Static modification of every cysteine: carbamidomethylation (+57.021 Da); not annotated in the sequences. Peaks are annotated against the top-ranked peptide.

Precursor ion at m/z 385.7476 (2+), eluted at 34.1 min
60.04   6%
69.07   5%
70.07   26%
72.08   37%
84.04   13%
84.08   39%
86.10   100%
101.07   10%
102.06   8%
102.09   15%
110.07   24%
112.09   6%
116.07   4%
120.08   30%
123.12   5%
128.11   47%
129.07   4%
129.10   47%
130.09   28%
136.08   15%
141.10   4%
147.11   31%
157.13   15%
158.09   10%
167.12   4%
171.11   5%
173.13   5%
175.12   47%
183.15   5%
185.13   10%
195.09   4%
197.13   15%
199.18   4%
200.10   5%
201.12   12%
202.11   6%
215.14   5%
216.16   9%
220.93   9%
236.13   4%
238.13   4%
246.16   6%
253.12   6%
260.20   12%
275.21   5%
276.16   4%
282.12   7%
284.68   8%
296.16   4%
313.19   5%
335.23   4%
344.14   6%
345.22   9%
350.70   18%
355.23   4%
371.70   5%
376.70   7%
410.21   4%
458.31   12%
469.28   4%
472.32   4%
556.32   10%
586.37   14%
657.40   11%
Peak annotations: y1 +R (175.12); y2 +A (246.16); y3 +V (345.22); y4 +L (458.31); y5 +Q (586.37); y6 +A (657.40); b2 +IA (185.13); b3 +Q (313.19); y1-NH3 (158.09); b2-H2O (167.12); b3-NH3 (296.16); a2 (157.13); V immonium (72.08); Q-NH3 immonium (84.04); L/I immonium (86.10); Q immonium (101.07); R-NH3 immonium (112.09)
Possible identities:
1. IAQLVAR, probability 90%
Modifications: none; Precursor error: -0.5 ppm

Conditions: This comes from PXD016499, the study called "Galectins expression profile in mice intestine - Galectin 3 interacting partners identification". The biological material was derived from Mus musculus. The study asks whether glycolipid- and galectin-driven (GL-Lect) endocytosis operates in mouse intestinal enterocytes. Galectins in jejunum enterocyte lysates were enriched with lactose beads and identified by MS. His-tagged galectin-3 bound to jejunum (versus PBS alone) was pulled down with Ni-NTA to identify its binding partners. Experimental condition: strain: C57BL/6; material: jejunum enterocytes. Cleavage enzyme: trypsin. Note that fragmentation was by HCD.